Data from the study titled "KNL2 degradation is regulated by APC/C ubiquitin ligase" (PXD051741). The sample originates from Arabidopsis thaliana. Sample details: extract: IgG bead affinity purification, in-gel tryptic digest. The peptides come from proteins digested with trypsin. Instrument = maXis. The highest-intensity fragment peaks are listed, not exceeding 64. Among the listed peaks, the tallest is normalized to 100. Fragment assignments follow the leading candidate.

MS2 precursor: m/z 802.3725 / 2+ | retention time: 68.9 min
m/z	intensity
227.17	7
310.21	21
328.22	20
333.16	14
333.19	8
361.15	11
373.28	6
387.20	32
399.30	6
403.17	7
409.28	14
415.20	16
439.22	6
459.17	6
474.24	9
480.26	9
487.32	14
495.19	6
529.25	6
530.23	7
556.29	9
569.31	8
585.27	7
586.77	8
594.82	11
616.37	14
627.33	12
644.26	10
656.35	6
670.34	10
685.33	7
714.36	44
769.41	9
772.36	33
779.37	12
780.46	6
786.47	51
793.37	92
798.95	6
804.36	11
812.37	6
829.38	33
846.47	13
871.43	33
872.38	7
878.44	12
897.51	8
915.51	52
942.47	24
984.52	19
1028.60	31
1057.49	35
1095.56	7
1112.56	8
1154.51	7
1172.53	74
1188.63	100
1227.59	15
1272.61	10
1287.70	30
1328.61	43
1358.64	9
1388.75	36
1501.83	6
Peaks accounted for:
ion	m/z
b(3)	333.16
y(3)	333.19
y(7)++	415.20
int(DDLD)	459.17
y(4)	480.26
y(9)++	529.25
b(5)-NH3	530.23
y(10)++	586.77
y(5)	627.33
b(6)-H2O	644.26
y(6)	714.36
p-H2O++	793.37
y(7)-NH3	812.37
y(7)	829.38
b(8)-H2O	872.38
y(8)	942.47
y(9)	1057.49
y(10)-H2O	1154.51
y(10)	1172.53
y(12)	1328.61
Ranking:
1) QFGVDDLDSFFSAR - 99%
Mods: none
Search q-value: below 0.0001
Residues the ladder does not order: Q1-F2, S12-R14